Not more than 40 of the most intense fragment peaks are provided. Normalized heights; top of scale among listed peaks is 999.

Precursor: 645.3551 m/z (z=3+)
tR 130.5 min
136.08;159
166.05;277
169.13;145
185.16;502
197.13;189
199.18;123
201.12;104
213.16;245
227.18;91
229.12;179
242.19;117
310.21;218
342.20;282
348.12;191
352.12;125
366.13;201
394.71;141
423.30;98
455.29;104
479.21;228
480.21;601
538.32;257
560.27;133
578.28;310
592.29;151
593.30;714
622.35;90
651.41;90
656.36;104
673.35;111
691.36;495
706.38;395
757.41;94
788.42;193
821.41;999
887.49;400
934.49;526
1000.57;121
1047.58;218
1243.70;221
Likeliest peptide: IVDSYLPVILDIIKGEM[Oxidation] (confident)
Precursor mass error: -2.4 ppm; Intensity explained: 96%; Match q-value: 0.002; From protein: Prosaposin (PSAP, P07602); Location: 109-125; Species: Homo sapiens; Precursor neutral mass: 1933.043 Da
Ion assignments: y1 = 166.05; y3 = 352.12; y4 = 480.21; y5 = 593.30; y6 = 706.38; y7 = 821.41; y8 = 934.49; y9 = 1047.58; y11 = 1243.70; y11(2+) = 622.35; b2 = 213.16; b5 = 578.28; b6 = 691.36; b7 = 788.42; b8 = 887.49; b9 = 1000.57; y7-64 = 757.41; b5-18 = 560.27; b6-18 = 673.35; a2 = 185.16; int PV-28 = 169.13; int PV = 197.13; int IL-28 = 199.18; int LD-28 = 201.12; int IL = 227.18; int LD = 229.12; int IK = 242.19; int LPV = 310.21; int ILD = 342.20; int DSY-18 = 348.12; int DSY = 366.13; int LPVI = 423.30; int ILDI = 455.29; int DSYL = 479.21; int PVILD = 538.32; int PVILDI = 651.41; imm. Y = 136.08

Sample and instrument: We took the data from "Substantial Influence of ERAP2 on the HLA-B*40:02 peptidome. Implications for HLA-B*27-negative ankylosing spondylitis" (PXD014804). Species sampled: Homo sapiens. Sample details: strain: HMy2.C1R transfected with HLA-B*40:02; material: B lymphoblastoid cells; extract: HLA class I-bound peptides (W6/32 immunoaffinity, acid elution). Measurement was carried out with no protease digestion. Recorded with HCD fragmentation (instrument: Q Exactive).